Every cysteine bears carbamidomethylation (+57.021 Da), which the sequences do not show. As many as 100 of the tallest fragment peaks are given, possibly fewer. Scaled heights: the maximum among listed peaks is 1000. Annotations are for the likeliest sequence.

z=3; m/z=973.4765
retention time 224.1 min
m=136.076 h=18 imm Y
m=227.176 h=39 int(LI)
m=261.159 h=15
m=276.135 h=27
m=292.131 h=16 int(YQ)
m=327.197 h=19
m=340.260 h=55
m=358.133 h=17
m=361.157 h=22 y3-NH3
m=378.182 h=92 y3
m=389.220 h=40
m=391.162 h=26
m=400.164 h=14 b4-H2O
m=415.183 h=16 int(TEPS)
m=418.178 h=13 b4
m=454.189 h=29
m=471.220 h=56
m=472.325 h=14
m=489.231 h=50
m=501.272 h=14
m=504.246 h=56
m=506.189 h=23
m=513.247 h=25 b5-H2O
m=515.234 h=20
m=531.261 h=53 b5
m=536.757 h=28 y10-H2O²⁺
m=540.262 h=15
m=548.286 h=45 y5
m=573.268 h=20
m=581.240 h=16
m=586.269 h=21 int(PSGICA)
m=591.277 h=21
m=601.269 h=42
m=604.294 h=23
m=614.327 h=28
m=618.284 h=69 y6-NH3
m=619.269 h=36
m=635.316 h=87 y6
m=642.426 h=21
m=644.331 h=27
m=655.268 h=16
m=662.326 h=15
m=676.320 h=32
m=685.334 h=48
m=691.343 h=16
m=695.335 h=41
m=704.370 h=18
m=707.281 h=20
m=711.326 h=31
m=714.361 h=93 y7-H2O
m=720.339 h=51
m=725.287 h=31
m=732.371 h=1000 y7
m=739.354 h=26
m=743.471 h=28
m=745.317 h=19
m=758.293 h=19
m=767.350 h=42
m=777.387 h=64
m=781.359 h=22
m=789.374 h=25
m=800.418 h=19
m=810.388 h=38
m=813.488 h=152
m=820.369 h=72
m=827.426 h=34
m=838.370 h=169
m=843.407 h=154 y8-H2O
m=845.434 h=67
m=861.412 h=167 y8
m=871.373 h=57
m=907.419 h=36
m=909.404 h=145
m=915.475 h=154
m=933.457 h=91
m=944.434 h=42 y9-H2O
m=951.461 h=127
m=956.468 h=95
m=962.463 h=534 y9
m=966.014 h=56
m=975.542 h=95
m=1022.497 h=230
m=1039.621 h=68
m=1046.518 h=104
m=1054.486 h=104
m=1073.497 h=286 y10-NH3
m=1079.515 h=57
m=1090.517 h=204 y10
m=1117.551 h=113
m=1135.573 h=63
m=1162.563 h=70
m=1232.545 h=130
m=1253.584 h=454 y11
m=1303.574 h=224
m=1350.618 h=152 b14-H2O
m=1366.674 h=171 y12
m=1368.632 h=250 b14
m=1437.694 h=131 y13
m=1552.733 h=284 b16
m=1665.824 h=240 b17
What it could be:
* GLSCLIAGAEHDGSIALYQTEPSGICAK [0.99]
Modified residues: only the fixed ones; Elemental formula: C124H200N34O43S2; Calculated monoisotopic mass: 2917.3950 Da; Error: +4.3 ppm; Explained intensity: 55%; Cleavages seen: 13 of 27; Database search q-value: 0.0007; Taxon: Toxoplasma gondii; Observed mass: 2917.408 Da

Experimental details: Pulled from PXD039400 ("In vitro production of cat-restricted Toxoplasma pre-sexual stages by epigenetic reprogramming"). The study covers Homo sapiens and Toxoplasma gondii RH. Recorded for this sample: strain: RH AP2XII-1 mAID / AP2XI-2 mAID; material: infected human foreskin fibroblast cells; genotype: AP2XII-1 and AP2XI-2 conditional double knockdown (auxin-inducible degron); treatment: indole-3-acetic acid (AP2 depletion); time: 48 h; medium: DMEM with 10% fetal bovine serum. Enzyme: trypsin. MS used: Q Exactive HF.